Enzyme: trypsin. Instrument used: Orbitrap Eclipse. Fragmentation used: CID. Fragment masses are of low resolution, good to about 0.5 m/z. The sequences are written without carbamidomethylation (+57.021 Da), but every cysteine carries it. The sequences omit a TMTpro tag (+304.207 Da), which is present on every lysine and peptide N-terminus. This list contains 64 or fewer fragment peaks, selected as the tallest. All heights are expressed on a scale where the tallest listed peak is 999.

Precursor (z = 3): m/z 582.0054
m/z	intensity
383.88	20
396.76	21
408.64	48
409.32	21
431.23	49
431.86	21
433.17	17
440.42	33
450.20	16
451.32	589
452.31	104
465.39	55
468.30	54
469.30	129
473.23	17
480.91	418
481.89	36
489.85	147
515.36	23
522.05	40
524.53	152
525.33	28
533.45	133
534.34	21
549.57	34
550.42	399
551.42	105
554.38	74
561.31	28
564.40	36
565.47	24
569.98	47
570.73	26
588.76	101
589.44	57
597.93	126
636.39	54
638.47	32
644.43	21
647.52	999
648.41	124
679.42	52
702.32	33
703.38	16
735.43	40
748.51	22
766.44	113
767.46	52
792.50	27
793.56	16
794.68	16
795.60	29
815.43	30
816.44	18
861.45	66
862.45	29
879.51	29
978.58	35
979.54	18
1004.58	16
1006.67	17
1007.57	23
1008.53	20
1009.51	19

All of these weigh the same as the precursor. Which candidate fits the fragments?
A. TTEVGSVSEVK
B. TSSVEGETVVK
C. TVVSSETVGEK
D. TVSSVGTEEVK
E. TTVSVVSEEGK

The peptide is TTEVGSVSEVK (A). Totals of matched b and y ions: 13 for A, 7 for B, 3 for C, 4 for D and 6 for E.

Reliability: very high, 99%
What each peak is: 396.76 = b5²⁺ | 451.32 = y1 | 452.31 = y1 iso1 | 480.91 = b7-H2O²⁺ | 489.85 = b7²⁺ | 524.53 = b8-H2O²⁺ | 533.45 = b8²⁺ | 550.42 = y2 | 551.42 = y2 iso1 | 588.76 = b9-H2O²⁺ | 597.93 = b9²⁺ | 636.39 = b3 | 647.52 = b10²⁺ | 679.42 = y3 | 735.43 = b4 | 766.44 = y4 | 767.46 = y4 iso1 | 792.50 = b5 | 793.56 = b5 iso1 | 861.45 = b6-H2O | 862.45 = b6-H2O iso1 | 879.51 = b6 | 978.58 = b7 | 979.54 = b7 iso1